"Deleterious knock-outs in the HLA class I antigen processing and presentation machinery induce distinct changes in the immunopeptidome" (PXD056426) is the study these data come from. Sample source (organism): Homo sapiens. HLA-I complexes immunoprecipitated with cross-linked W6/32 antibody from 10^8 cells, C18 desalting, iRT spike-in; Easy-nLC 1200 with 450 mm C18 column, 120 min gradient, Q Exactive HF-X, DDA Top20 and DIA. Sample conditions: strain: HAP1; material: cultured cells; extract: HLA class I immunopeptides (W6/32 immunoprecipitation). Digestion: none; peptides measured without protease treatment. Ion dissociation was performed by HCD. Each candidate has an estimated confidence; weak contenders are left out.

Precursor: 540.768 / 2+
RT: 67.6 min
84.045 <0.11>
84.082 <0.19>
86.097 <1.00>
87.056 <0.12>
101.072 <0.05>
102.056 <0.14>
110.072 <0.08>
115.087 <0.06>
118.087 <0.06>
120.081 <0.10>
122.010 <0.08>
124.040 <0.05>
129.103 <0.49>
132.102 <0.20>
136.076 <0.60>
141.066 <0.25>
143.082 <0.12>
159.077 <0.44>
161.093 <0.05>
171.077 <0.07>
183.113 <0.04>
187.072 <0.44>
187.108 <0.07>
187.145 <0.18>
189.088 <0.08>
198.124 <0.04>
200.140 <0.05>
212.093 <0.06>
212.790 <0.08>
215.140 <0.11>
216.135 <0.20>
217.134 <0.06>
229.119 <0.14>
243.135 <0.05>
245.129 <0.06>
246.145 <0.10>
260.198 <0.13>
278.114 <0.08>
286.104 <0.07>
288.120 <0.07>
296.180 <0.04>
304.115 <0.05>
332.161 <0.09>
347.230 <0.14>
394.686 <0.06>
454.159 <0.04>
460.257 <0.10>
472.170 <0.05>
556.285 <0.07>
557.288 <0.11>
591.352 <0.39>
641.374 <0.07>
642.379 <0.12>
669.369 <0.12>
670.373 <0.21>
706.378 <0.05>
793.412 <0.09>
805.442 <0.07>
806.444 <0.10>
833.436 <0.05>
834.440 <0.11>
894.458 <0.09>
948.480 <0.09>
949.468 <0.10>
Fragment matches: 132.102 is y1 +L; 260.198 is y2 +K; 347.230 is y3 +S; 591.352 is y5 +PF; 296.180 is y5^2; 706.378 is y6 +D; 793.412 is y7 +S; 894.458 is y8 +T; 187.072 is b2 +GE; 288.120 is b3 +T; 472.170 is b5-H2O; 159.077 is a2; 286.104 is int. TSD-H2O; 304.115 is int. TSD; 332.161 is int. PFS; 460.257 is int. PFSK; 84.045 is imm(E-H2O); 84.082 is imm(K-NH3); 86.097 is imm(L/I); 102.056 is imm(E); 120.081 is imm(F)
Candidate peptides: {"GETSDPFSKL": 0.99}
PTMs: none
Elemental formula: C47H73N11O18
Theoretical neutral mass: 1079.5135 Da
Intensity explained: 45%
Bond coverage: 7 of 9
Source protein: Zinc finger protein 519 (ZNF519, Q8TB69)
Species: Homo sapiens
Neutral mass: 1079.521 Da